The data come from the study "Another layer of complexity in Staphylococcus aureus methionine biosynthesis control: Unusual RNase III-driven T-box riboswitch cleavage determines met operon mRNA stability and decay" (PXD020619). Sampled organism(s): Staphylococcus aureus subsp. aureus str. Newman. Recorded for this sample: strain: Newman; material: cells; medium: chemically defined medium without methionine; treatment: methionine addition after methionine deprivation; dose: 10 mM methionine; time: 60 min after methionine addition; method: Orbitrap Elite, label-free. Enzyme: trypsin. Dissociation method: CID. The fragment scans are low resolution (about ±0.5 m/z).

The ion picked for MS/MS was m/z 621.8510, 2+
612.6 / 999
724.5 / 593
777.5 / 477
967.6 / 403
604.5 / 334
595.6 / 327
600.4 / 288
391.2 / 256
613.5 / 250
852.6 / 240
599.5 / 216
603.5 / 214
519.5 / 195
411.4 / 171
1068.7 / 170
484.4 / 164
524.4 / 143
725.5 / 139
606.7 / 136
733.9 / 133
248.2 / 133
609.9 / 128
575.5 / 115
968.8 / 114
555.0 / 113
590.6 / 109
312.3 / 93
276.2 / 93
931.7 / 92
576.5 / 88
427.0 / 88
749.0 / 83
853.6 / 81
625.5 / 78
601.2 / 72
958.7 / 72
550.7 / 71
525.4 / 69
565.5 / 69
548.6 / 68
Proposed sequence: (cam)-FADKVTIVHR (confidence 0.60)
Precursor neutral mass: 1241.687 Da
Interpreted peaks:
  312.3 y2+
  411.4 y3+
  524.4 y4+
  625.5 y5+
  724.5 y6+
  852.6 y7+
  427.0 y7++
  967.6 y8+
  484.4 y8++
  276.2 b2+
  391.2 b3+
  931.7 b8+
  1068.7 b9+
  600.4 b5-H2O+
  248.2 a2+
  612.6 parent-H2O++
  601.2 b5-H2O+ iso1
  725.5 y6+ iso1
  853.6 y7+ iso1
  968.8 y8+ iso1